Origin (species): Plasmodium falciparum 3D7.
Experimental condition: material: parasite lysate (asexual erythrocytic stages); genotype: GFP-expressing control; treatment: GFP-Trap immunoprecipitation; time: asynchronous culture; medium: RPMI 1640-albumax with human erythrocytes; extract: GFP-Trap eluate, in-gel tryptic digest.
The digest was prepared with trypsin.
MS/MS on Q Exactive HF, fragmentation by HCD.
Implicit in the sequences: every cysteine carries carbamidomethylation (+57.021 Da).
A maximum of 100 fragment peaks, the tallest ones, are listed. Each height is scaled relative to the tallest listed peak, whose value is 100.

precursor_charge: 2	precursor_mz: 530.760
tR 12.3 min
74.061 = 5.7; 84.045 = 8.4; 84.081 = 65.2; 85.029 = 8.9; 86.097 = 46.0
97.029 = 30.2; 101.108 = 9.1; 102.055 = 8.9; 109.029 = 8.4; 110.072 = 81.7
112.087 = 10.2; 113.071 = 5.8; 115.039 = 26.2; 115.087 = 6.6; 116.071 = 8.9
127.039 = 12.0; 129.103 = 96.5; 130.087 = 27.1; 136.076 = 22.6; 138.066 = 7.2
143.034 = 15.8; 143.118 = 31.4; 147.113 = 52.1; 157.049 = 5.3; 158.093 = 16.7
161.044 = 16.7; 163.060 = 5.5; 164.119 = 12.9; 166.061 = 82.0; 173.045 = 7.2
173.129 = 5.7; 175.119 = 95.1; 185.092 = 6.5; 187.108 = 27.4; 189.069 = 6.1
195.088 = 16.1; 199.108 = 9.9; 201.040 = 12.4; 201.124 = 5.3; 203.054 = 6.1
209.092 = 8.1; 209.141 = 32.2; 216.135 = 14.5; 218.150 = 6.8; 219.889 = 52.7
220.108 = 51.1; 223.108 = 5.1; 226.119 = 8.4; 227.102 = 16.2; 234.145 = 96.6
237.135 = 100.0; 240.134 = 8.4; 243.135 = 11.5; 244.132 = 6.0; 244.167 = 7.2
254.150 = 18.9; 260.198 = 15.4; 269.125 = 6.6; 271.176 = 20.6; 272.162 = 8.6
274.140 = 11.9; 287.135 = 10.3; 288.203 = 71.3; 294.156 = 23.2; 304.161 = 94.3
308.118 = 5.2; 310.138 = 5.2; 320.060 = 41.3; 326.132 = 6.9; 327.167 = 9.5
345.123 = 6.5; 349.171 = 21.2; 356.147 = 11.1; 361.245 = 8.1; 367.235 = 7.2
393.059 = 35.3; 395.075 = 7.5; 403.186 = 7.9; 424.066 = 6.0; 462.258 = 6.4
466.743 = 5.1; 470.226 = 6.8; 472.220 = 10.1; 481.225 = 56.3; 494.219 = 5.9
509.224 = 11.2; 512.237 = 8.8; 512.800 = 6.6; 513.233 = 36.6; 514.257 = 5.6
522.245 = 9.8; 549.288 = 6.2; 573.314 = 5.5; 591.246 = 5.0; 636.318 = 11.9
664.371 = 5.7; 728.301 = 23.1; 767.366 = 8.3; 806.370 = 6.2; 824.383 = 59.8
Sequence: VHGMSSLDSK
Confidence: 0.99
Theoretical neutral mass: 1059.5019 Da; Intensity explained: 40%; Backbone bonds with an ion: 9 of 9; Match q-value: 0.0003; Protein's organism: Plasmodium falciparum; Neutral mass: 1059.505 Da; Residues whose order the peaks leave open: none
Identified fragments:
84.081  imm K-NH3
86.097  imm L/I
101.108  imm K
110.072  imm H
129.103  y1-H2O
130.087  y1-NH3
147.113  y1
209.141  a2
216.135  y2-H2O
234.145  y2
237.135  b2
294.156  b3
349.171  y3
403.186  internal SSLD
462.258  y4
472.220  y9-H2O++
481.225  y9++
494.219  b5-H2O
522.245  prec-NH3++
549.288  y5
636.318  y6
767.366  y7
806.370  y8-H2O
824.383  y8